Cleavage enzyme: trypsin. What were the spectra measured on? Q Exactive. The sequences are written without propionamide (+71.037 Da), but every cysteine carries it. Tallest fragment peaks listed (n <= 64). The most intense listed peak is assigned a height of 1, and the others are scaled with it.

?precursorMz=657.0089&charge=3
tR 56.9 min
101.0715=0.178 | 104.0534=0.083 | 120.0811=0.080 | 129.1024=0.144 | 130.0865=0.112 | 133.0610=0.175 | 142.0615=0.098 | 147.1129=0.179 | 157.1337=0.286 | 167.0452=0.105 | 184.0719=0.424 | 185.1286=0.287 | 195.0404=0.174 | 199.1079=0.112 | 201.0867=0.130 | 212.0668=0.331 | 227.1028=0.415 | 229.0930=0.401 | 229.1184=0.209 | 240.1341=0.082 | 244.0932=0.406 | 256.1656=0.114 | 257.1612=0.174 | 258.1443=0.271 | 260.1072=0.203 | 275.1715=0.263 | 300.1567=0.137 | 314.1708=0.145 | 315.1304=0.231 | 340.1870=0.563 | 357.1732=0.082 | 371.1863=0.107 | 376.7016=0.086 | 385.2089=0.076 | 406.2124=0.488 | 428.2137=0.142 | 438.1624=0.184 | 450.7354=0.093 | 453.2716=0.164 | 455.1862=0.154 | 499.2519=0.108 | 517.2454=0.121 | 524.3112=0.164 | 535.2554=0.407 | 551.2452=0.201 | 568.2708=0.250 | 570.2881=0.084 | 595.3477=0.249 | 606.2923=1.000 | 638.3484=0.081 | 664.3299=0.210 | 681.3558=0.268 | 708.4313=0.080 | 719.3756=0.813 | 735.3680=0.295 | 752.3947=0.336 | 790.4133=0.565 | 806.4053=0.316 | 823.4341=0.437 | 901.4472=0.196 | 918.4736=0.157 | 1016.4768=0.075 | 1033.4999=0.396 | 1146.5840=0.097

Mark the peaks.
147.1129 [y1], 275.1715 [y2], 406.2124 [y3], 535.2554 [y4], 606.2923 [y5], 719.3756 [y6], 790.4133 [y7], 918.4736 [y8], 1033.4999 [y9], 1146.5840 [y10], 229.0930 [b2], 455.1862 [b4], 568.2708 [b5], 681.3558 [b6], 752.3947 [b7], 823.4341 [b8], 129.1024 [y1-H2O], 130.0865 [y1-NH3], 257.1612 [y2-H2O], 258.1443 [y2-NH3], 517.2454 [y4-H2O], 901.4472 [y8-NH3], 450.7354 [y8-H2O^2], 1016.4768 [y9-NH3], 212.0668 [b2-NH3], 438.1624 [b4-NH3], 551.2452 [b5-NH3], 664.3299 [b6-NH3], 735.3680 [b7-NH3], 806.4053 [b8-NH3], 157.1337 [int(LA-CO)], 185.1286 [int(LA)], 199.1079 [int(PE-CO)], 201.0867 [int(AE)], 227.1028 [int(PE)], 229.1184 [int(ID)], 244.0932 [int(DQ)], 256.1656 [int(LAA)], 260.1072 [int(MQ)], 300.1567 [int(AID)], 314.1708 [int(IAE)], 315.1304 [int(DQA)], 340.1870 [int(PEL)], 385.2089 [int(AIAE)], 428.2137 [int(AIDQ)], 453.2716 [int(PELL)], 524.3112 [int(PELLA)], 595.3477 [int(PELLAA)], 101.0715 [Q immonium], 104.0534 [M immonium]

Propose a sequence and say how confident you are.
NNPELLAAIDQAIAEMQK
Probability: 99%
Other contenders: none

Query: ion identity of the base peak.
The ion y5 accounts for m/z 606.2923: the last 5 residues (AEMQK), charge 1+.

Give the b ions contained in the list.
b2, b4, b5, b6, b7 and b8.

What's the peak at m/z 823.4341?
The m/z 823.4341 peak is b8, meaning the first 8 residues (NNPELLAA), charge 1+.

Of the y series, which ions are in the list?
y1, y2, y3, y4, y5, y6, y7, y8, y9 and y10.